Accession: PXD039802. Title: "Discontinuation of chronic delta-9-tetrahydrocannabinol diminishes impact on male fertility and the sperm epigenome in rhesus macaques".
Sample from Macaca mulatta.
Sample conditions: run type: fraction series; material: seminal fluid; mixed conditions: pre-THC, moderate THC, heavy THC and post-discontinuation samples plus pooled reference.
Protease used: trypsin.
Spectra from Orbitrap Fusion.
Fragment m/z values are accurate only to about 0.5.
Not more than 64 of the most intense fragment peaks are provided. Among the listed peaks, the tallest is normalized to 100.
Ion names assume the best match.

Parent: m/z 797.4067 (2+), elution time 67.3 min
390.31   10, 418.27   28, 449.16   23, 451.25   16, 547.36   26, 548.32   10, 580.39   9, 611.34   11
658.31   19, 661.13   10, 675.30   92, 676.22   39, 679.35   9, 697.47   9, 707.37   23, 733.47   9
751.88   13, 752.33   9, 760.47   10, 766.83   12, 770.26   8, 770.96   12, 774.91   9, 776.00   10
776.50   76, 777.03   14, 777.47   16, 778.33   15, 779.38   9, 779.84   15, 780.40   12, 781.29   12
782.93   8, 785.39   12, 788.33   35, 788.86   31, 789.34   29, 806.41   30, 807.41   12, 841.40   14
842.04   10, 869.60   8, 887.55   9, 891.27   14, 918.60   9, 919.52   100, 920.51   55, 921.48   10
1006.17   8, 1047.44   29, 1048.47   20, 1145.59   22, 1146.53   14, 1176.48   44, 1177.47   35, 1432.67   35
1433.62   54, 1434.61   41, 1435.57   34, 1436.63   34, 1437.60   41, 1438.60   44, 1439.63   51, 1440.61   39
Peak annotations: 919.52: b5, 675.30: y5, 920.51: b5 13C, 1176.48: y9, 676.22: y5 13C, 1177.47: y9 13C, 788.86: p-18^2, 806.41: b4, 1047.44: y8, 418.27: b1, 547.36: b2, 449.16: y3, 707.37: b3, 1145.59: b7, 1048.47: y8 13C, 1146.53: b7 13C, 807.41: b4 13C, 548.32: b2 13C, 390.31: a1, 887.55: y7, 679.35: a3, 869.60: y7-18
Candidate sequences:
1. [TMTpro]-IEC[Carbamidomethyl]VLPENC[Carbamidomethyl]R: 99%
Chemical formula: C60[13C]7H113N17[15N]2O21S2
Calculated monoisotopic mass: 1592.7975 Da
Explained intensity: 44%
Cleavages seen: 6 of 9
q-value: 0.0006
Organism: Macaca mulatta
Measured neutral mass: 1592.799 Da
Order not fixed by the main ion series: P6-E7, N8-R10